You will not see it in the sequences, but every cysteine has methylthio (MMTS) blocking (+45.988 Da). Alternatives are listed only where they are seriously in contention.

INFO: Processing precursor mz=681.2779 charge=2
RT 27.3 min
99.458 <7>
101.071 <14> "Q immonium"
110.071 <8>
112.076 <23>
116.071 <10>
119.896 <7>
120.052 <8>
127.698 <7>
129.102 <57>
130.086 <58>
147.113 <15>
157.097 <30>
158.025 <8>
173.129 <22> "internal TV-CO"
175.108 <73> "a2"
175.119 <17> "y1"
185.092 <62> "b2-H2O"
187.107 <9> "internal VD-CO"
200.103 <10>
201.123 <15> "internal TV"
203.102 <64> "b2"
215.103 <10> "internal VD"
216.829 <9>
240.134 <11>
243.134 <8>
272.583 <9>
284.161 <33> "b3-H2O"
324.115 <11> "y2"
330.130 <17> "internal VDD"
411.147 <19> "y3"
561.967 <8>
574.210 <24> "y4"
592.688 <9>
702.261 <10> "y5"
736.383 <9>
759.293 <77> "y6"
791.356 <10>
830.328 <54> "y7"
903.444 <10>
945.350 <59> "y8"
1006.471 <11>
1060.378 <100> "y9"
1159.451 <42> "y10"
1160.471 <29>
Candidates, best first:
  TTVDDAGQYSCR (confidence 0.99)
Molecular formula: C53H84N16O22S2
Mass error: +1.8 ppm
From protein: Lachesin (LOC103518077, A0A3Q0JGF6)
Taxon: Diaphorina citri
Residues the ladder does not order: none

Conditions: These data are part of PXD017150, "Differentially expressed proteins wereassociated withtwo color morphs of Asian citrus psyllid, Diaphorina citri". The sample was sourced from Diaphorina citri. Proteins were proteolysed with trypsin. Source instrument: Q Exactive.